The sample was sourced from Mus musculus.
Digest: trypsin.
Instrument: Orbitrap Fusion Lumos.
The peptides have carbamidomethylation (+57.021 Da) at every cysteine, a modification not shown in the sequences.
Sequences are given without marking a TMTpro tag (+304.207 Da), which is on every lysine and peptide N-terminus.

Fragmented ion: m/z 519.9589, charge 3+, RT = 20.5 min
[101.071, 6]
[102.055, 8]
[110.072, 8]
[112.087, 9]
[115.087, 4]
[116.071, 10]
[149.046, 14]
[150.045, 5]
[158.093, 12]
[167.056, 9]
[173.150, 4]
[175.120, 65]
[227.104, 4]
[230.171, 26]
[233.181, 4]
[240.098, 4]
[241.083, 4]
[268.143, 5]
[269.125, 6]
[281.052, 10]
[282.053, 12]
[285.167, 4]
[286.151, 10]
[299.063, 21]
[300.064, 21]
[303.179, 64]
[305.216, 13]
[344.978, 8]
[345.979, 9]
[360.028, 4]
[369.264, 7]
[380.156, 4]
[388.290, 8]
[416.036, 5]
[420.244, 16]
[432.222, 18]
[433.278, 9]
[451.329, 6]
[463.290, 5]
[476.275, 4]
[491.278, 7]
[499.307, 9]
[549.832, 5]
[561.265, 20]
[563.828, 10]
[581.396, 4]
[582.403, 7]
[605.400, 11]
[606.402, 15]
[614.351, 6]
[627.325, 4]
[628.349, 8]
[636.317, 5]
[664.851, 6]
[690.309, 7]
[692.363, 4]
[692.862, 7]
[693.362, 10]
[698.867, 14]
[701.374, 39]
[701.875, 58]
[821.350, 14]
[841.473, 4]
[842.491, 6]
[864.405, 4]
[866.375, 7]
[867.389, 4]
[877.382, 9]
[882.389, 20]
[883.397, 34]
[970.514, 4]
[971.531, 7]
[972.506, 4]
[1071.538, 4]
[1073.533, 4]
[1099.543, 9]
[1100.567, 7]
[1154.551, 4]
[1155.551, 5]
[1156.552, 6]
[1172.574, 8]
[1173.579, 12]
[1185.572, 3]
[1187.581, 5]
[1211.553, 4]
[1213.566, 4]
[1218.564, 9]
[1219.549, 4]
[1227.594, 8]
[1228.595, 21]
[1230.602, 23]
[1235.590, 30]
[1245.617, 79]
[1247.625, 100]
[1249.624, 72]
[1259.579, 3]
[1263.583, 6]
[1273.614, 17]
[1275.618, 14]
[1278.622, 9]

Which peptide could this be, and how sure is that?
* KMEEEQR [confident, 99%]

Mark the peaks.
101.071 = imm Q; 102.055 = imm E; 112.087 = imm R-NH3; 158.093 = y1-NH3; 175.120 = y1; 285.167 = y2-H2O; 286.151 = y2-NH3; 303.179 = y2; 305.216 = intact tag; 369.264 = b1²⁺; 432.222 = y3; 499.307 = b3²⁺; 561.265 = y4; 563.828 = b4²⁺; 628.349 = b5²⁺; 690.309 = y5; 821.350 = y6

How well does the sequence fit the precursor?
The calculated m/z equals 519.9565; accordingly, the error equals +4.6 ppm.